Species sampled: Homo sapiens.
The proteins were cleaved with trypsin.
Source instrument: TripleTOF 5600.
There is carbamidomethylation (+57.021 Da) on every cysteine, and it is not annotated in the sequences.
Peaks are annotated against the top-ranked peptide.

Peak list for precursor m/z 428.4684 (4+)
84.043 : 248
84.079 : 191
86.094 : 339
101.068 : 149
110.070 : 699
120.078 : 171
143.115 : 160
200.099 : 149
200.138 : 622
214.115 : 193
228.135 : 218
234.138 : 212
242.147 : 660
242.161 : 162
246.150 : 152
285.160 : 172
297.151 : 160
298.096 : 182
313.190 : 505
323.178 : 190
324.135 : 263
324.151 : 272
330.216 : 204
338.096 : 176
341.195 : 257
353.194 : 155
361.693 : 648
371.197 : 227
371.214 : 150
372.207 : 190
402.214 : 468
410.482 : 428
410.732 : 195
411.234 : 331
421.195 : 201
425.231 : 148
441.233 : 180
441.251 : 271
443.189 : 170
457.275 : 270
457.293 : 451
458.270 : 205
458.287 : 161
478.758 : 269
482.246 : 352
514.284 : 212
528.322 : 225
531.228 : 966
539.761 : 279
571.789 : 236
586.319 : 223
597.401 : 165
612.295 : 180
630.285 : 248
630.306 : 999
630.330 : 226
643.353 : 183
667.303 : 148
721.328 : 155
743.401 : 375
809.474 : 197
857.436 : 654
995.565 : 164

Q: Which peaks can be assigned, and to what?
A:
* 371.197 = y3
* 531.228 = y4
* 630.306 = y5
* 743.401 = y6
* 857.436 = y7
* 478.758 = y8(2+)
* 514.284 = y9(2+)
* 571.789 = y10(2+)
* 242.147 = b2
* 313.190 = b3
* 441.251 = b4
* 353.194 = y3-18
* 612.295 = y5-18
* 667.303 = b6-17
* 285.160 = internal AVN
* 443.189 = internal AQQD
* 86.094 = imm(L/I)
* 110.070 = imm(H)

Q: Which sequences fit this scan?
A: LQAQQDAVNIVCHSK
P(correct): 99%